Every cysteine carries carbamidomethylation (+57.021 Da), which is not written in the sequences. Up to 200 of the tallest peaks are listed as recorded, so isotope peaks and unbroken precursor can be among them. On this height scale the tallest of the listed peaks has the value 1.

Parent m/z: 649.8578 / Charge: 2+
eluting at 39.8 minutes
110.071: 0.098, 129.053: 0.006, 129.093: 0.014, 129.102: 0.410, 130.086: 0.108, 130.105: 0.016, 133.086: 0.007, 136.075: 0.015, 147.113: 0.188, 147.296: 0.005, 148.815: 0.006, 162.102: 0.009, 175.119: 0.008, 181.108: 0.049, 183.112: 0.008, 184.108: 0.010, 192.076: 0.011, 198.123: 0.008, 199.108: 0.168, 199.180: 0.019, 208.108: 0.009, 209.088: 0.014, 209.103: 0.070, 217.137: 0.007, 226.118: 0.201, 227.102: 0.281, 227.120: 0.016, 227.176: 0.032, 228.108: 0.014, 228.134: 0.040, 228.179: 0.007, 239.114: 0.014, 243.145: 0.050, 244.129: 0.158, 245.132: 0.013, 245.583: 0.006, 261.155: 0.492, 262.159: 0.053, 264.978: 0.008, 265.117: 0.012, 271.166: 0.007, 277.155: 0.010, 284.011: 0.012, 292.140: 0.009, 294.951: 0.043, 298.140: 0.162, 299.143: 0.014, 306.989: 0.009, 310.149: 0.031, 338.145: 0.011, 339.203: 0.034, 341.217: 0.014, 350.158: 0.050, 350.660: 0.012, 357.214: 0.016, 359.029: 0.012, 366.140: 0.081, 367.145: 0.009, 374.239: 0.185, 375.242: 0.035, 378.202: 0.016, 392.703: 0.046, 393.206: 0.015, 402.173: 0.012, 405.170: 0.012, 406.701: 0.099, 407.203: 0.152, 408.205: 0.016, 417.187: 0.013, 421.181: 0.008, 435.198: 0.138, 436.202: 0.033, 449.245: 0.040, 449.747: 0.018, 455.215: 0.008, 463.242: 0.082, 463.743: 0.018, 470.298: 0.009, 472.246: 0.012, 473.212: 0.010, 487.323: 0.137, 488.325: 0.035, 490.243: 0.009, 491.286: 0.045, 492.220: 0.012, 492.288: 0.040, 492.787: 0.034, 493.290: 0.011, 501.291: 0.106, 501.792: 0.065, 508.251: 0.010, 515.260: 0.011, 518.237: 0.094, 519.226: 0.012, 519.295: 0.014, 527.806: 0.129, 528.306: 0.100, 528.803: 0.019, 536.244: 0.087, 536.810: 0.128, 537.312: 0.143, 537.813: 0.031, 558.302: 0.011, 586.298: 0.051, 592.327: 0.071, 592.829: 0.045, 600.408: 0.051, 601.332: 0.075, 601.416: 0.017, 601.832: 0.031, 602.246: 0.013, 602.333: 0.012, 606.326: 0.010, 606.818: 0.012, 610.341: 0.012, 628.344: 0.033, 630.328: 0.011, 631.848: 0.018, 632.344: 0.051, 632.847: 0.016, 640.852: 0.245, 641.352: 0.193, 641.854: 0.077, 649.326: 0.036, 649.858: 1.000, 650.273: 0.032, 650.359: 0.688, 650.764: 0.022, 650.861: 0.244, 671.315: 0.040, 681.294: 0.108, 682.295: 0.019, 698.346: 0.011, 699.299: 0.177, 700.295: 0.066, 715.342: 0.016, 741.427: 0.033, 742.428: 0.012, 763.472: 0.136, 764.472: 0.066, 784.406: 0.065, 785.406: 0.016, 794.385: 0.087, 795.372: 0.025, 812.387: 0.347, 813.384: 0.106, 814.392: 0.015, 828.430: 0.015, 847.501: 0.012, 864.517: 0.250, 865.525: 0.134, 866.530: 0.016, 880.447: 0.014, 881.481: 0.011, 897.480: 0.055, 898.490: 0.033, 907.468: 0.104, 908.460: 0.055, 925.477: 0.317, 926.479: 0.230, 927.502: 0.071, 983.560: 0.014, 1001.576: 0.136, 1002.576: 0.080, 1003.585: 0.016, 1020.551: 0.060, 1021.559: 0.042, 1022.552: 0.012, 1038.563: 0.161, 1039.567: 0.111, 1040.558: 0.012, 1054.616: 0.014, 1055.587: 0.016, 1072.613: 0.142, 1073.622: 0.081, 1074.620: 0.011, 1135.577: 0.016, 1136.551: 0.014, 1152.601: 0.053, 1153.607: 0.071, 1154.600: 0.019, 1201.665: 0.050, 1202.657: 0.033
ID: PEAHTYILLNK [99%]
Monoisotopic mass: 1297.7030 Da
Cleavages seen: 10 of 10
Protein: Melanoma-associated antigen E1 (MAGEE1, Q9HCI5)
Location: 553-563
Organism: Homo sapiens
Peak annotations: imm H 110.071; y1-18 129.102; y1-17 130.086; y1-18 13C 130.105; imm Y 136.075; y1 147.113; internal AH-28 181.108; a2 199.108; internal IL-28 199.180; internal AH 209.103; b2 227.102; internal IL 227.176; b2 13C 228.108; internal LN 228.134; internal IL 13C 228.179; internal HT 239.114; y2-18 243.145; y2-17 244.129; y2-17 13C 245.132; y2 261.155; y2 13C 262.159; internal TY 265.117; internal YI 277.155; internal AHT-18 292.140; b3 298.140; b3 13C 299.143; internal AHT 310.149; internal EAH 338.145; internal LLN 341.217; b6^2+ 350.158; b6^2+ 13C 350.660; y3-17 357.214; y3 374.239; y3 13C 375.242; internal TYI 378.202; internal HTY 402.173; b7^2+ 406.701; a4 407.203; a4 13C 408.205; b4-18 417.187; b4 435.198; b4 13C 436.202; b8^2+ 463.242; b8^2+ 13C 463.743; y4-17 470.298; internal AHTY 473.212; y4 487.323; y4 13C 488.325; internal TYIL 491.286; y8^2+ 501.291; y8^2+ 13C 501.792; a5 508.251; internal HTYI 515.260; b5-18 518.237; y9-18^2+ 527.806; y9-18^2+ 13C 528.306; y9-18^2+ 13C2 528.803; b5 536.244; y9^2+ 536.810; y9^2+ 13C 537.312; y9^2+ 13C2 537.813; y10-18^2+ 592.327; y10-18^2+ 13C 592.829; y5 600.408; y10^2+ 601.332; y5 13C 601.416; y10^2+ 13C 601.832; y10^2+ 13C2 602.333; prec-18^2+ 640.852; prec-18^2+ 13C 641.352; prec-18^2+ 13C2 641.854; prec^2+ 649.858; prec^2+ 13C 650.359; prec^2+ 13C2 650.861; b6-18 681.294; b6-18 13C 682.295; y6 763.472; y6 13C 764.472; b7-18 794.385; b7 812.387; b7 13C 813.384; b7 13C2 814.392; y7 864.517; y7 13C 865.525; y7 13C2 866.530; a8 897.480; a8 13C 898.490; b8-18 907.468; b8 925.477; b8 13C 926.479; y8-18 983.560; y8 1001.576; y8 13C 1002.576; y8 13C2 1003.585; b9-18 1020.551; b9-18 13C 1021.559; b9 1038.563; b9 13C 1039.567; y9-17 1055.587; y9 1072.613; y9 13C 1073.622; y9 13C2 1074.620; b10-17 1135.577; b10 1152.601; b10 13C 1153.607; y10 1201.665

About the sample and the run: Species sampled: Homo sapiens. Peptides were fragmented with HCD.